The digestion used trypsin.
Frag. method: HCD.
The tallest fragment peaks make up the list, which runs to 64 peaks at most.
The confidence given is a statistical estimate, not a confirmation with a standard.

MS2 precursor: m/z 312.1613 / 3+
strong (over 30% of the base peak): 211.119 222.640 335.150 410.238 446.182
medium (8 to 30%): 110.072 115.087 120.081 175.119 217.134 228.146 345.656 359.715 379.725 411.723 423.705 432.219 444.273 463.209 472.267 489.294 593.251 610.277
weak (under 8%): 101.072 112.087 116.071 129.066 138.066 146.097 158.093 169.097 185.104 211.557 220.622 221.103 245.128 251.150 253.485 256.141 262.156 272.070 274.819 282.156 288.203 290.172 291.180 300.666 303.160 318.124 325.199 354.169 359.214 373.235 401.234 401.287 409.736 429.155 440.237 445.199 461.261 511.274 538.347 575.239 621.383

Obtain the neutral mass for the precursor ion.
933.462 Da [(m/z − 1.00728) × 3].

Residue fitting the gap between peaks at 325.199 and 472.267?
The interval measures 147.068 and matches phenylalanine (F), residue mass 147.068.

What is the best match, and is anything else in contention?
ARPFQC[+57.0215]R (near certain)

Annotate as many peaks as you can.
imm Q = 101.072; imm R-NH3 = 112.087; imm F = 120.081; y1-NH3 = 158.093; y1 = 175.119; b2-NH3 = 211.119; internal PF-CO = 217.134; b2 = 228.146; internal PF = 245.128; b5(2+) = 300.666; y2-NH3 = 318.124; b3 = 325.199; y2 = 335.150; y5-NH3(2+) = 345.656; y5(2+) = 354.169; y6-NH3(2+) = 423.705; y6(2+) = 432.219; a4 = 444.273; y3-H2O = 445.199; y3-NH3 = 446.182; y3 = 463.209; b4 = 472.267; y4-NH3 = 593.251; y4 = 610.277

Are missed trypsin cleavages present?
Missed cleavages: none.